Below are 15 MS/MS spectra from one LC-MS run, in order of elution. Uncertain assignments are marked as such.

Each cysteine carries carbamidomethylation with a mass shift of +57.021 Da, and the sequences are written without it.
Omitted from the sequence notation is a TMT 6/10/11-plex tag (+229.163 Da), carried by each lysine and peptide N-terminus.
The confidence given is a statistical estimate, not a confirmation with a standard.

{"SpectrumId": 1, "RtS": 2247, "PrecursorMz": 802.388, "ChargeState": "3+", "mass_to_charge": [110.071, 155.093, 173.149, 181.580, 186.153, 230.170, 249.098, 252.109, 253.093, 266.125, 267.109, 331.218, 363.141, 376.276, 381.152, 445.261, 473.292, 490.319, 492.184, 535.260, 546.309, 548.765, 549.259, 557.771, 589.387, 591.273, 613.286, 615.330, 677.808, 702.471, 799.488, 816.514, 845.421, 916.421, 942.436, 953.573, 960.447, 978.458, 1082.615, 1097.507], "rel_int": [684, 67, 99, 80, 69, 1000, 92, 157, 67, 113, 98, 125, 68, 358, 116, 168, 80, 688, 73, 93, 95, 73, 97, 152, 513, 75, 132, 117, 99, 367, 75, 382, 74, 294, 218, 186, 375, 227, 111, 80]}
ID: TNTS[+79.9663]TEDHQEHNLVNK (0.75); TNTST[+79.9663]EDHQEHNLVNK (0.20)
Source protein: Protein HIRA (PF3D7_0501800, Q8I482); Observed mass: 2404.142 Da
Interpreted peaks under the best match: 230.170 -> whole tag; 490.319 -> y2; 110.071 -> imm H; 589.387 -> y3; 816.514 -> y5; 960.447 -> b7-H3PO4; 702.471 -> y4; 376.276 -> y1; 953.573 -> y6; 445.261 -> b2; 252.109 -> internal-HN; 613.286 -> b9-H3PO4^2; 331.218 -> b1; 615.330 -> b4-H3PO4; 381.152 -> internal-DHQ; 266.125 -> internal-HQ; 1082.615 -> y7; 677.808 -> b10-H3PO4^2; 267.109 -> internal-EH; 549.259 -> b8-H3PO4^2; 546.309 -> b3; 249.098 -> internal-EH-H2O; 1097.507 -> b8-H3PO4; 473.292 -> y2-NH3; 799.488 -> y5-NH3; 845.421 -> b6-H3PO4; 253.093 -> internal-DH

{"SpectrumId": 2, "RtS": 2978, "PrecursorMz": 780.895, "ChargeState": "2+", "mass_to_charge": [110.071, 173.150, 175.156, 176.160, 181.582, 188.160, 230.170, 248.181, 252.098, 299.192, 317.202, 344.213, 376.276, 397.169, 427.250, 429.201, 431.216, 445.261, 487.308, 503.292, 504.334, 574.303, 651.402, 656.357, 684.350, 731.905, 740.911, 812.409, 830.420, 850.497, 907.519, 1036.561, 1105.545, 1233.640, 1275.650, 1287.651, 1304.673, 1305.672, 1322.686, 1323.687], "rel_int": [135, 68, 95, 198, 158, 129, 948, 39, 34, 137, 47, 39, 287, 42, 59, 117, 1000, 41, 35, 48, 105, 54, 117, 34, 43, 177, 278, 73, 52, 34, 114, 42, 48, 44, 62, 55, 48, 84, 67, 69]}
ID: S[+79.9663]QEGAQFQK (0.99)
PTMs: phosphorylation on S1; Calculated monoisotopic mass: 1559.7751 Da; Bonds covered: 7 of 8; Source protein: Eukaryotic peptide chain release factor subunit 1 (PF3D7_0212300, O96203); Observed mass: 1559.775 Da; Stretches of unproven order: A5-Q6
Interpreted peaks: 230.170 -> whole tag; 376.276 -> y1; 731.905 -> precursor-H3PO4^2; 651.402 -> y3; 907.519 -> y6; 504.334 -> y2; 812.409 -> b6-H3PO4; 427.250 -> b2-H3PO4; 574.303 -> y8-NH3^2; 684.350 -> b5-H3PO4; 397.169 -> b1; 1036.561 -> y7; 487.308 -> y2-NH3; 850.497 -> y5

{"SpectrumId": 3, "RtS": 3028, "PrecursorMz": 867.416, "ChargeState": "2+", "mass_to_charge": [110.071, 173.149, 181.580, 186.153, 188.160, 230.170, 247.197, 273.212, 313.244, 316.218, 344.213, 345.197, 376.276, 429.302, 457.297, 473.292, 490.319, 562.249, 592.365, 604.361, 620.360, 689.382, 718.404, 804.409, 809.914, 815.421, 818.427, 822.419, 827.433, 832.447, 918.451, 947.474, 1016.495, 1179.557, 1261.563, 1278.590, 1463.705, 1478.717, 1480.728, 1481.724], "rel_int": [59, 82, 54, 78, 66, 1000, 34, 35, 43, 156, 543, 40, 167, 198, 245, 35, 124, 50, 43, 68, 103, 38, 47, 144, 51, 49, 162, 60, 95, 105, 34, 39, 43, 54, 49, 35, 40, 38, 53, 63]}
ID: NLYS[+79.9663]DNNNNK (0.99)
PTMs: phosphorylation on S4; Calculated monoisotopic mass: 1732.8187 Da; Bonds covered: 9 of 9; Source protein: phosphatidylinositol 3-kinase (PF3D7_0515300, Q8I3V5); Observed mass: 1732.817 Da; Stretches of unproven order: none
Interpreted peaks: 230.170 -> whole tag; 344.213 -> b1; 457.297 -> b2; 429.302 -> a2; 376.276 -> y1; 818.427 -> precursor-H3PO4^2; 316.218 -> a1; 804.409 -> b5-H3PO4; 490.319 -> y2; 832.447 -> y5; 620.360 -> b3; 604.361 -> y3; 1179.557 -> y8-H3PO4; 815.421 -> y5-NH3; 718.404 -> y4; 1016.495 -> y7-H3PO4; 592.365 -> a3; 947.474 -> y6; 689.382 -> b4-H3PO4; 473.292 -> y2-NH3; 918.451 -> b6-H3PO4

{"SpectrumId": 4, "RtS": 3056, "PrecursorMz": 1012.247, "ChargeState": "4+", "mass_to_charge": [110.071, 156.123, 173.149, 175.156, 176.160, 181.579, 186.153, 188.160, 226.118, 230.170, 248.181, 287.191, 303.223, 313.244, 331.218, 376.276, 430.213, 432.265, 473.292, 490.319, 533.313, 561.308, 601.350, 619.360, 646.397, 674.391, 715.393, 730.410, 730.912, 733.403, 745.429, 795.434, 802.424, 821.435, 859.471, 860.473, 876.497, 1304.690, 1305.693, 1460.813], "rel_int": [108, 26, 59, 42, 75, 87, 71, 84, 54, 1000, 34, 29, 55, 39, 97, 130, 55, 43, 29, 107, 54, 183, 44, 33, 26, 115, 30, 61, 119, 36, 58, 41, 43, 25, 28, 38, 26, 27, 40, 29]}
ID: TTELANKQDEPQEENGNEDTSKS[+79.9663]NENK (0.75); TTELANKQDEPQEENGNEDTS[+79.9663]KSNENK (0.05); TTELANKQDEPQEENGNEDT[+79.9663]SKSNENK (0.05)
Source protein: THUMP domain-containing protein (PF3D7_1249100, Q8I4U3); Observed mass: 4044.959 Da
Interpreted peaks under the best match: 230.170 -> whole tag; 561.308 -> b3; 376.276 -> y1; 674.391 -> b4; 490.319 -> y2; 331.218 -> b1; 730.410 -> b9^2; 745.429 -> b5; 303.223 -> a1; 533.313 -> a3; 601.350 -> y3-H2O; 432.265 -> b2; 802.424 -> y5-H3PO4; 733.403 -> y4; 619.360 -> y3; 715.393 -> y4-H2O; 473.292 -> y2-NH3; 859.471 -> b6; 646.397 -> a4

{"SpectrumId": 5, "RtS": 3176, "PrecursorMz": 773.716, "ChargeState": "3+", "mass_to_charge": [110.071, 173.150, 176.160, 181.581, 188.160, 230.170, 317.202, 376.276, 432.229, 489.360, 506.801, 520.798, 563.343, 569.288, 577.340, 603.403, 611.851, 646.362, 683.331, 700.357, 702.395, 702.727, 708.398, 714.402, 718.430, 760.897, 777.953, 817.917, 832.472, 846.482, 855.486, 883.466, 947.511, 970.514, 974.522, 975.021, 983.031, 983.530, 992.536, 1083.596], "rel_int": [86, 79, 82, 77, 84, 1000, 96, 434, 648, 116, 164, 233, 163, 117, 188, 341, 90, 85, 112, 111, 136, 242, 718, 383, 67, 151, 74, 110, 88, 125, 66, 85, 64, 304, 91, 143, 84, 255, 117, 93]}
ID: SDHNKLS[+79.9663]S[+79.9663]NDNIK (0.99)
PTMs: phosphorylation on S7 and phosphorylation on S8; Calculated monoisotopic mass: 2318.1277 Da; Bonds covered: 11 of 12; Source protein: CSC1-like protein, putative (PF3D7_1250200, Q8I4T2); Observed mass: 2318.126 Da; Stretches of unproven order: none
Interpreted peaks: 230.170 -> whole tag; 432.229 -> b2; 376.276 -> y1; 603.403 -> y3; 520.798 -> b5^2; 577.340 -> b6^2; 569.288 -> b3; 489.360 -> y2; 683.331 -> b4; 317.202 -> b1; 611.851 -> b7-H3PO4^2; 832.472 -> y5; 110.071 -> imm H; 718.430 -> y4

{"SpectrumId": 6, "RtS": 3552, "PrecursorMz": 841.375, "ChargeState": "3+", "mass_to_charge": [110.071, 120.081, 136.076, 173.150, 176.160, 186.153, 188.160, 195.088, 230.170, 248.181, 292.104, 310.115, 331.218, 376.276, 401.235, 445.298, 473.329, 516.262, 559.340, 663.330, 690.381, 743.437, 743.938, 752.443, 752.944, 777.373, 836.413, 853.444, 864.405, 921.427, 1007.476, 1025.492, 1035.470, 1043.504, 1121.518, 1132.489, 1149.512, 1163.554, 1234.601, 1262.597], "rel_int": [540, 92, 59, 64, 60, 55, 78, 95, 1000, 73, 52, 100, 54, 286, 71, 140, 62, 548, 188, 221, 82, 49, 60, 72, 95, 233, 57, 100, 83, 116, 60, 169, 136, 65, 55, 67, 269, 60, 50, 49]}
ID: GNDFNSGNNIHGDYMNS[+79.9663]K (0.99)
PTMs: phosphorylation on S17; Calculated monoisotopic mass: 2521.1099 Da; Bonds covered: 10 of 17; Source protein: Zinc finger protein, putative (PF3D7_1433400, Q8ILC9); Observed mass: 2521.103 Da; Stretches of unproven order: G1-N2, H11-S17
Interpreted peaks: 230.170 -> whole tag; 516.262 -> b3; 110.071 -> imm H; 376.276 -> y1; 1149.512 -> b9; 777.373 -> b5; 663.330 -> b4; 559.340 -> y3-H3PO4; 1025.492 -> y7-H3PO4; 445.298 -> y2-H3PO4; 1035.470 -> b8; 921.427 -> b7; 853.444 -> y5-H3PO4; 310.115 -> internal-HGD; 195.088 -> internal-HG; 120.081 -> imm F; 864.405 -> b6; 690.381 -> y4-H3PO4; 401.235 -> b2; 1132.489 -> b9-NH3; 1007.476 -> a8; 136.076 -> imm Y; 836.413 -> a6; 1121.518 -> a9; 1234.601 -> a10; 1262.597 -> b10

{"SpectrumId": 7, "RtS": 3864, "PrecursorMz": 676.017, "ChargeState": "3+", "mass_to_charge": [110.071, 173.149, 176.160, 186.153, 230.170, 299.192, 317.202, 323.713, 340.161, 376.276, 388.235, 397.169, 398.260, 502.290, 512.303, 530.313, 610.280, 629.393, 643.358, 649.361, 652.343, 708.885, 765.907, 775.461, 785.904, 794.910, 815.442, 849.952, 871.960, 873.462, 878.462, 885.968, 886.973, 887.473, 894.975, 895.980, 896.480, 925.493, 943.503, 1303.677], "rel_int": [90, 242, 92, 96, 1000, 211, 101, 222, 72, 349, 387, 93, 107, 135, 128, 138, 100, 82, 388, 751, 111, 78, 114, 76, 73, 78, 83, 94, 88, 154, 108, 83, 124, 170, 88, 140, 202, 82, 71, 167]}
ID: S[+79.9663]VNIGNEIDENRK (0.99)
PTMs: phosphorylation on S1; Calculated monoisotopic mass: 2025.0298 Da; Bonds covered: 8 of 12; Source protein: Uncharacterized protein (PF3D7_0825000, C0H4X7); Observed mass: 2025.029 Da; Stretches of unproven order: G5-E7, I8-D9, N11-R12
Interpreted peaks: 230.170 -> whole tag; 643.358 -> precursor-H3PO4^3; 388.235 -> y4^2; 376.276 -> y1; 323.713 -> y3^2; 1303.677 -> y9; 873.462 -> y5-NH3; 502.290 -> y6^2; 512.303 -> b3-H3PO4; 765.907 -> y11^2; 652.343 -> y9^2; 398.260 -> b2-H3PO4; 610.280 -> b3; 397.169 -> b1; 815.442 -> y12^2; 629.393 -> y3-NH3; 925.493 -> b7-H3PO4; 708.885 -> y10^2; 775.461 -> y4

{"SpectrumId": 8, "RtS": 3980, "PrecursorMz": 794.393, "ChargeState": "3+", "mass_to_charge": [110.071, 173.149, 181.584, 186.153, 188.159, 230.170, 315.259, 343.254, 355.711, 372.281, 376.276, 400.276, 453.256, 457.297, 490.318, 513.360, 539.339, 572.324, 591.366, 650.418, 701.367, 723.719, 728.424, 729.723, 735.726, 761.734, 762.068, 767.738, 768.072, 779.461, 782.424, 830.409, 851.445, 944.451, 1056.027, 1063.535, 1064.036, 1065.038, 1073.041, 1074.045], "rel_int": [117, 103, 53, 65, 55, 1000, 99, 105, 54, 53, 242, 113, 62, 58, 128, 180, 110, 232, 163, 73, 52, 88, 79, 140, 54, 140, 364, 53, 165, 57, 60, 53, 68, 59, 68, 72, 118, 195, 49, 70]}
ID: LNDEENMKS[+79.9663]NEYK (0.99)
PTMs: phosphorylation on S9; Calculated monoisotopic mass: 2380.1590 Da; Bonds covered: 9 of 12; Source protein: Sox C-terminal domain-containing protein (PF3D7_1138000, Q8IHY4); Observed mass: 2380.157 Da; Stretches of unproven order: M7-S9, N10-E11
Interpreted peaks: 230.170 -> whole tag; 762.068 -> precursor-H3PO4^3+i; 376.276 -> y1; 572.324 -> b3; 761.734 -> precursor-H3PO4^3; 539.339 -> y2; 343.254 -> b1; 315.259 -> a1; 851.445 -> y5-H3PO4; 782.424 -> y4; 944.451 -> b6; 457.297 -> b2; 830.409 -> b5; 701.367 -> b4

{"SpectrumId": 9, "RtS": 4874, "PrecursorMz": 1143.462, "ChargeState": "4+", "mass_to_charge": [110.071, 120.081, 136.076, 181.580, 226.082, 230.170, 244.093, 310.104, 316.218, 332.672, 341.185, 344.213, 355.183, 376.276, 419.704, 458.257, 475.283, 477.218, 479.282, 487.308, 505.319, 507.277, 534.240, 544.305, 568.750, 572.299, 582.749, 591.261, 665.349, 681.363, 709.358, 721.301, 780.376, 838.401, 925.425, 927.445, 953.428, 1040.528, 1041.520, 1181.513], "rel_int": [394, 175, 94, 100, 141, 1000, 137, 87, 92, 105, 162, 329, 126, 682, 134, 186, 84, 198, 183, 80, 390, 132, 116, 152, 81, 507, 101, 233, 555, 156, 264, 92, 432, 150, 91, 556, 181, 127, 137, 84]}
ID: NNNHEDNNYNCYQNHLCGNES[+79.9663]EEENEIFDCEK (0.75); NNNHEDNNYNCY[+79.9663]QNHLCGNESEEENEIFDCEK (0.05)
Source protein: Putative E3 ubiquitin-protein ligase protein PFF1365c (PFF1365c, C6KTB7); Observed mass: 4569.819 Da
Interpreted peaks under the best match: 230.170 -> whole tag; 376.276 -> y1; 927.445 -> y5; 665.349 -> y3; 572.299 -> b3; 780.376 -> y4; 110.071 -> imm H; 505.319 -> y2; 344.213 -> b1; 709.358 -> b4; 591.261 -> b8^2; 477.218 -> b6^2; 458.257 -> b2; 953.428 -> b6; 120.081 -> imm F; 681.363 -> a4; 544.305 -> a3; 838.401 -> b5; 226.082 -> internal-NE-H2O; 244.093 -> internal-NE; 419.704 -> b5^2; 1040.528 -> y6; 355.183 -> b4^2; 534.240 -> b7^2; 582.749 -> b8-NH3^2; 136.076 -> imm Y; 721.301 -> b10-NH3^2; 316.218 -> a1; 1181.513 -> b8; 487.308 -> y2-H2O

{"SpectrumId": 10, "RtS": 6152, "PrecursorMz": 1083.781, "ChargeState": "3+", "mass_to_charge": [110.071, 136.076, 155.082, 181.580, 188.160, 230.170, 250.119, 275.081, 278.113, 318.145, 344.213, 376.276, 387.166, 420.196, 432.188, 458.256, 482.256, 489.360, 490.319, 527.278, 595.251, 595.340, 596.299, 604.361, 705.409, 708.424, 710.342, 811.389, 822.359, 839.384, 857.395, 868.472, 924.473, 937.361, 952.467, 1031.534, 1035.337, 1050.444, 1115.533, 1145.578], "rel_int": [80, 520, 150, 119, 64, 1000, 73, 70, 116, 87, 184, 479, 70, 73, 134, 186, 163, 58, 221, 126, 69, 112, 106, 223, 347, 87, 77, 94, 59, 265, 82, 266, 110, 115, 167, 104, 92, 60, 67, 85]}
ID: NNS[+79.9663]S[+79.9663]NEIYSDCNPGYNYYTNNK (0.98)
PTMs: phosphorylation on S3 and phosphorylation on S4; Calculated monoisotopic mass: 3248.3201 Da; Bonds covered: 10 of 21; Source protein: Alpha/beta hydrolase, putative (PF3D7_0403800, Q8I1Z1); Observed mass: 3248.321 Da; Stretches of unproven order: S3-E6, I7-Y15
Interpreted peaks: 230.170 -> whole tag; 136.076 -> imm Y; 376.276 -> y1; 705.409 -> y4; 868.472 -> y5; 604.361 -> y3; 490.319 -> y2; 458.256 -> b2; 344.213 -> b1; 155.082 -> internal-PG; 432.188 -> internal-NPGY; 527.278 -> b3-H3PO4; 278.113 -> internal-YN; 937.361 -> b6-H3PO4; 1031.534 -> y6; 1035.337 -> b6; 318.145 -> internal-PGY; 1145.578 -> y7; 250.119 -> internal-YN-CO; 275.081 -> internal-CN; 595.251 -> internal-PGYNY; 1050.444 -> b7-H3PO4

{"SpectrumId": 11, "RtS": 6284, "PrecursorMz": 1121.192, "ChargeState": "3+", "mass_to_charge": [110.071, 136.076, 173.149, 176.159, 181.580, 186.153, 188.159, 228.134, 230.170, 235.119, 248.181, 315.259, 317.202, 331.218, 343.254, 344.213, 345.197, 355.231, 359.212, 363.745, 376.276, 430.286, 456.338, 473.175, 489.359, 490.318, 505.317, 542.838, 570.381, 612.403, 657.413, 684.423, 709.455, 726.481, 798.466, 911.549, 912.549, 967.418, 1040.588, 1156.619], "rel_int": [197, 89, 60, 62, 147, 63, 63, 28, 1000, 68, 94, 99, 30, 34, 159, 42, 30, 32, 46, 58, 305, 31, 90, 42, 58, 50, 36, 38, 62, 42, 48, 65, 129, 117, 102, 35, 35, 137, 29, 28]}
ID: ILNNNLEDS[+79.9663]NTIS[+79.9663]DDDDASSLPPRK (0.30); ILNNNLEDS[+79.9663]NT[+79.9663]ISDDDDASSLPPRK (0.15); ILNNNLEDSNT[+79.9663]IS[+79.9663]DDDDASSLPPRK (0.10); ILNNNLEDS[+79.9663]NTISDDDDAS[+79.9663]SLPPRK (0.05)
Observed mass: 3360.554 Da
Interpreted peaks under the best match: 230.170 -> whole tag; 376.276 -> y1; 343.254 -> b1; 709.455 -> y4-NH3; 726.481 -> y4; 798.466 -> b5; 315.259 -> a1; 456.338 -> b2; 684.423 -> b4; 570.381 -> b3; 363.745 -> y4^2; 612.403 -> y3-NH3; 542.838 -> y8^2; 912.549 -> b6+i; 911.549 -> b6; 355.231 -> y4-NH3^2; 1040.588 -> b7

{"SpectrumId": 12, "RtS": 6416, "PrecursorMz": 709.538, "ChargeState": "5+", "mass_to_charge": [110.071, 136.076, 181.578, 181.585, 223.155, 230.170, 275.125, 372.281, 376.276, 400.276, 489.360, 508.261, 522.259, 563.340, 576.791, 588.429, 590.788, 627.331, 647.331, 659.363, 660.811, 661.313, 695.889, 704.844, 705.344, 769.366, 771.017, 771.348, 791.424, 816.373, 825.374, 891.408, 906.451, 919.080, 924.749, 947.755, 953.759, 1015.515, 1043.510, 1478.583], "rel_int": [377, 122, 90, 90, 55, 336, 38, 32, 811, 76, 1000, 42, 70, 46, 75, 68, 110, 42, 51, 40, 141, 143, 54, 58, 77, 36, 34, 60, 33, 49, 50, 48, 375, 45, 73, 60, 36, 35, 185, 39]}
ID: GIYNNDHHIDEENMERNYLS[+79.9663]DSVLK (0.50); GIYNNDHHIDEENMERNYLSDS[+79.9663]VLK (0.30); GIYNNDHHIDEENMERNY[+79.9663]LSDSVLK (0.20)
Source protein: Zinc finger protein, putative (PF3D7_0420000, Q8I1N9); Observed mass: 3542.654 Da
Interpreted peaks under the best match: 489.360 -> y2; 376.276 -> y1; 110.071 -> imm H; 906.451 -> b6; 230.170 -> whole tag; 1043.510 -> b7; 136.076 -> imm Y; 590.788 -> b8^2; 705.344 -> b10^2+i; 400.276 -> b2; 522.259 -> b7^2; 588.429 -> y3; 771.348 -> b17^3+i; 704.844 -> b10^2; 647.331 -> b9^2; 825.374 -> b18^3; 563.340 -> b3; 275.125 -> internal-HH; 769.366 -> b11^2; 1015.515 -> a7; 771.017 -> b17^3; 791.424 -> b5; 372.281 -> a2

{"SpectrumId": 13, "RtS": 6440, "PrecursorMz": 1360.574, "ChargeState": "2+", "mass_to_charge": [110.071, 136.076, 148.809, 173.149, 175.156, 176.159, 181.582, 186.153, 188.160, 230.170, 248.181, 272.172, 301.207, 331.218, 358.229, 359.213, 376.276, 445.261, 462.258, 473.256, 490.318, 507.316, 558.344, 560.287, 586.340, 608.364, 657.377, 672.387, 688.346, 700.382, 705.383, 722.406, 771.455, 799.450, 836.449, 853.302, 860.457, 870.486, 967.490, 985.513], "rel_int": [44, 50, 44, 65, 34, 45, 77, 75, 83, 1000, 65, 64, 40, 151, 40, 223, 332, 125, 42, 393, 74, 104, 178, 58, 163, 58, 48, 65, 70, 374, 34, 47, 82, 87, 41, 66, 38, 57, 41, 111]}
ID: ENINVADT[+79.9663]MSSS[+79.9663]DMNNTMK (0.20); ENINVADT[+79.9663]MSS[+79.9663]SDMNNTMK (0.20); ENINVADTMSS[+79.9663]S[+79.9663]DMNNTMK (0.15); ENINVADT[+79.9663]MS[+79.9663]SSDMNNTMK (0.15)
Observed mass: 2719.133 Da
Interpreted peaks under the best match: 230.170 -> whole tag; 473.256 -> b2; 700.382 -> b4; 376.276 -> y1; 359.213 -> b1; 558.344 -> a3; 586.340 -> b3; 331.218 -> a1; 445.261 -> a2; 985.513 -> b7; 507.316 -> y2; 799.450 -> b5; 771.455 -> a5; 672.387 -> a4; 608.364 -> y3; 870.486 -> b6; 722.406 -> y4; 967.490 -> y6; 836.449 -> y5; 705.383 -> y4-NH3

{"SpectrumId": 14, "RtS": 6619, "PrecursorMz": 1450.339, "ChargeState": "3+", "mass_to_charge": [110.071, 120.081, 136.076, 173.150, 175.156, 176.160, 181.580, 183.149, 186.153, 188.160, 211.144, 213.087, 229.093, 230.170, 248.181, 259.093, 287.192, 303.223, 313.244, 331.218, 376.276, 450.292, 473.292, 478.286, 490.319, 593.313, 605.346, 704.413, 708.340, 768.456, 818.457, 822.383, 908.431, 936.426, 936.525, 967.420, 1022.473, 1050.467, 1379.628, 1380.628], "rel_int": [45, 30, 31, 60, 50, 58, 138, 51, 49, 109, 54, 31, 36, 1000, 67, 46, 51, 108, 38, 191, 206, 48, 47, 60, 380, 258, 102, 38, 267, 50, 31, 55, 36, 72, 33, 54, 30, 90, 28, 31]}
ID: TFDDNNNLTDNT[+79.9663]PLINRLNDENNEFSSNNVDNK (0.40); TFDDNNNLTDNTPLINRLNDENNEFS[+79.9663]SNNVDNK (0.25); TFDDNNNLTDNTPLINRLNDENNEFSS[+79.9663]NNVDNK (0.25)
Source protein: DNA topoisomerase 2 (PF3D7_1433500, Q8ILC8); Observed mass: 4347.995 Da
Interpreted peaks under the best match: 230.170 -> whole tag; 490.319 -> y2; 708.340 -> b4; 593.313 -> b3; 376.276 -> y1; 331.218 -> b1; 303.223 -> a1; 605.346 -> y3; 1050.467 -> b7; 936.426 -> b6; 478.286 -> b2; 822.383 -> b5; 211.144 -> internal-PL; 183.149 -> internal-PL-CO; 450.292 -> a2; 473.292 -> y2-NH3; 704.413 -> y4; 229.093 -> internal-NN; 908.431 -> a6; 818.457 -> y5; 1380.628 -> b10+i; 120.081 -> imm F; 1022.473 -> a7; 1379.628 -> b10

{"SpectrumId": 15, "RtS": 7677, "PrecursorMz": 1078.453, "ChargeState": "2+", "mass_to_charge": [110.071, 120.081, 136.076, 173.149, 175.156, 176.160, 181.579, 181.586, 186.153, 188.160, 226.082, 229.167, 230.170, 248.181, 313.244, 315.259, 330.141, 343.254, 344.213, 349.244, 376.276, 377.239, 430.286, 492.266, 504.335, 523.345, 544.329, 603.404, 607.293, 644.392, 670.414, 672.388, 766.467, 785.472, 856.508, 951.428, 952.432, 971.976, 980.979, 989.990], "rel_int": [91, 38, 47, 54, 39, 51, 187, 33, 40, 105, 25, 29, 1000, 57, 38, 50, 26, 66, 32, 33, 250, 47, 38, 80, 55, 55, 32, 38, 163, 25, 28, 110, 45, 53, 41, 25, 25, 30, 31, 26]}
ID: FDDETNNS[+79.9663]S[+79.9663]SFFK (0.35); FDDETNNS[+79.9663]SS[+79.9663]FFK (0.35); FDDETNNSS[+79.9663]S[+79.9663]FFK (0.25)
Source protein: Protein SEY1 homolog (SEY1, Q8ILT5); Observed mass: 2154.891 Da
Interpreted peaks under the best match: 230.170 -> whole tag; 376.276 -> y1; 607.293 -> b3; 492.266 -> b2; 523.345 -> y2; 377.239 -> b1; 120.081 -> imm F; 349.244 -> a1; 670.414 -> y3; 330.141 -> internal-TNN; 952.432 -> b6+i; 951.428 -> b6

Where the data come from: Species of origin: Plasmodium falciparum 3D7. The sample: strain: 3D7 DiCre PP7-HA:loxP; material: schizonts (saponin-lysed parasite pellet); medium: RPMI 1640 with Albumax II in human erythrocytes; extract: SMOAC phosphopeptide enrichment, basic reversed-phase fractionation; tmt channels: vehicle (DMSO) vs rapamycin-induced PP7 disruption, 5 each; fraction: fraction 4. Digestion: trypsin. Which instrument and fragmentation? Orbitrap Eclipse and HCD.